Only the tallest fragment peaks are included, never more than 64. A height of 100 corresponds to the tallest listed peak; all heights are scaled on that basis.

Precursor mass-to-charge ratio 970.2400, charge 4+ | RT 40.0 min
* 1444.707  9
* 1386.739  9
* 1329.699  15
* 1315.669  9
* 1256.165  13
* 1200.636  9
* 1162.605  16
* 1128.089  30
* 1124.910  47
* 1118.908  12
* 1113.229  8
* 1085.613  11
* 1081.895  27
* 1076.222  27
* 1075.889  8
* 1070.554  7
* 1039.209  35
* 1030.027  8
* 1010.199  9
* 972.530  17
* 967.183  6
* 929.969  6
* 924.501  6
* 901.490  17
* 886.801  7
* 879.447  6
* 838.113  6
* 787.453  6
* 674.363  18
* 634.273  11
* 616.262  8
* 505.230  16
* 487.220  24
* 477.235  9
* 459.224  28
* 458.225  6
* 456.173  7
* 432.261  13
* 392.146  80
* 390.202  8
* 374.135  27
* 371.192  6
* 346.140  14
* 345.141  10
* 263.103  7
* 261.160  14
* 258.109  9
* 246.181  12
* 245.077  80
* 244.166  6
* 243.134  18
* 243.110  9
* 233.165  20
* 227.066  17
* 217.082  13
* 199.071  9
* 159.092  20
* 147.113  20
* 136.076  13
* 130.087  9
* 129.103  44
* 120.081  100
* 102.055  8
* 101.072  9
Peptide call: EDFLEQSEQLFGAKPVSLTGKQEDDLANINQWVK via the M+1 peak (very likely)
Elemental formula: C172H266N44O58; Explained intensity: 87%; Bond coverage: 25 of 33; From protein: Alpha-2-antiplasmin (SERPINF2, P08697); Protein's organism: Homo sapiens; Precursor neutral mass: 3876.931 Da (M+1 peak); Residues the ladder does not order: E1-D2, G12-K14, P15-V16, S17-L18, G20-Q22, N30-Q31
Ions assigned: imm Q at 101.072, a1 at 102.055, imm F at 120.081, y1-H2O at 129.103, y1-NH3 at 130.087, y1 at 147.113, imm W at 159.092, a2 at 217.082, b2-H2O at 227.066, int(FL-CO) at 233.165, int(NQ) at 243.110, int(LE) at 243.134, b2 at 245.077, y2 at 246.181, int(EQ) at 258.109, int(FL) at 261.160, int(DF) at 263.103, int(EQS) at 345.141, int(LEQ) at 371.192, b3-H2O at 374.135, int(FLE) at 390.202, b3 at 392.146, y3 at 432.261, int(LEQS) at 458.225, a4 at 477.235, b4-H2O at 487.220, b4 at 505.230, b5-H2O at 616.262, b5 at 634.273, y5 at 674.363, y6 at 787.453, y15++ at 879.447, y24+++ at 886.801, y7 at 901.490, y25+++ at 924.501, y16++ at 929.969, y26+++ at 967.183, y8 at 972.530, y27+++ at 1010.199, y18++ at 1030.027, y28+++ at 1039.209, y19-H2O++ at 1070.554, y29+++ at 1081.895, y9 at 1085.613, y30+++ at 1124.910, y20++ at 1128.089, y31+++ at 1162.605, y10 at 1200.636, y23++ at 1256.165, y11 at 1315.669, y24++ at 1329.699, y12 at 1444.707

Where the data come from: Sample source (organism): Homo sapiens. Sample details: material: blood plasma; clinical group: obesity; extract: undepleted plasma digest. Peptides were produced with trypsin as the protease. The method of fragmentation was HCD.